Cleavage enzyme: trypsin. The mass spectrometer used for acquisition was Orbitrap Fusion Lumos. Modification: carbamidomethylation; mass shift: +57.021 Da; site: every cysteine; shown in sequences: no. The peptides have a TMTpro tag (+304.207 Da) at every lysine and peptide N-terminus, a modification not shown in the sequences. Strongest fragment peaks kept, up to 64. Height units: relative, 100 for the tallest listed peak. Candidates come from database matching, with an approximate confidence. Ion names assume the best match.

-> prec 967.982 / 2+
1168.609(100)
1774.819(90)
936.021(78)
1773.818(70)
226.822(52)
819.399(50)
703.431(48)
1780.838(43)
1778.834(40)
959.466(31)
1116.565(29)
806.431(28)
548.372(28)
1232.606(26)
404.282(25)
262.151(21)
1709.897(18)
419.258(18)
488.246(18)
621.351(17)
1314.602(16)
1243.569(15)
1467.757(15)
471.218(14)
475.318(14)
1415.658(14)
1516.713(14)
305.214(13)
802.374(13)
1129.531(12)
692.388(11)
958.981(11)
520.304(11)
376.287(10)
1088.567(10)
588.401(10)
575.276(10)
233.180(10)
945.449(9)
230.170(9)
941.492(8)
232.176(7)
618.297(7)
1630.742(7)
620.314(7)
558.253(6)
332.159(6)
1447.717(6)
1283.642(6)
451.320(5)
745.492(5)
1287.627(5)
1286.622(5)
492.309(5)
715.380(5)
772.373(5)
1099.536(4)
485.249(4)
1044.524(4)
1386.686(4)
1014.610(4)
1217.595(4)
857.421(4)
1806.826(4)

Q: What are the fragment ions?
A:
  819.399 y7
  959.466 prec-NH3 2+
  1116.565 b7
  806.431 b5
  262.151 y2
  419.258 b1
  488.246 y4
  621.351 b3
  1314.602 y11
  1243.569 y10
  471.218 y4-NH3
  1415.658 y12
  1516.713 y13
  305.214 tag ion
  802.374 y7-NH3
  1129.531 y9
  692.388 b4
  958.981 prec-H2O 2+
  520.304 b2
  1088.567 a7
  575.276 y5
  558.253 y5-NH3
  332.159 int. PFS
  1447.717 b10
  492.309 a2
  1099.536 b7-NH3

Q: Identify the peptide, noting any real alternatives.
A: NTTANYFPFSPESR (almost certain, 99%)
Further peaks fit a co-eluting peptide: VALDPLTGPM[+15.9949]PYQGR (2+), giving b2 475.318, b3 588.401, y5 620.314, b4 703.431, b7 1014.610, y11 1232.606